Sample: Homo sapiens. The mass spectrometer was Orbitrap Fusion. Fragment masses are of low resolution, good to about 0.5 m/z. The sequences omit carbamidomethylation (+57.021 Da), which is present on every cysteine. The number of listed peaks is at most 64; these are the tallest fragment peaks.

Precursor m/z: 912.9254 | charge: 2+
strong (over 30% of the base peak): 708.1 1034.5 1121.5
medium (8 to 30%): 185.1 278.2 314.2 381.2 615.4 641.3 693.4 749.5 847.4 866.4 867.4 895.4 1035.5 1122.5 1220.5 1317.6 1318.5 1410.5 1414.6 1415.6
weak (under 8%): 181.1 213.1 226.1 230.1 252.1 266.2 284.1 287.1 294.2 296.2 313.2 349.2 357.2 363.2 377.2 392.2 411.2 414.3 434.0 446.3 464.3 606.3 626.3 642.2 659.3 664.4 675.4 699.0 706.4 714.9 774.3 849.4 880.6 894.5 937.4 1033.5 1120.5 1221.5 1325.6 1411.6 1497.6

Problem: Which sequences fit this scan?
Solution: TQT(ph)PPVSPAPQPTEER(+10) (99%)

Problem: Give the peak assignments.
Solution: 185.1 -> y1; 213.1 -> b2-NH3; 230.1 -> b2; 296.2 -> y2-H2O; 313.2 -> b3-H3PO4; 314.2 -> y2; 411.2 -> b3; 606.3 -> b6-H3PO4; 641.3 -> y5; 642.2 -> y5 iso1; 659.3 -> y12^2; 693.4 -> b7-H3PO4; 708.1 -> y13^2; 749.5 -> y14-H3PO4^2; 774.3 -> b7-NH3; 849.4 -> y7-NH3; 866.4 -> y7; 867.4 -> y7 iso1; 937.4 -> y8; 1034.5 -> y9; 1035.5 -> y9 iso1; 1121.5 -> y10; 1122.5 -> y10 iso1; 1220.5 -> y11; 1221.5 -> y11 iso1; 1317.6 -> y12; 1318.5 -> y12 iso1; 1414.6 -> y13; 1415.6 -> y13 iso1; 1497.6 -> y14-H3PO4

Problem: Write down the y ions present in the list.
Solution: y1, y2, y5, y7, y8, y9, y10, y11, y12 and y13.

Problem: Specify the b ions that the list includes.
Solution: b2 and b3.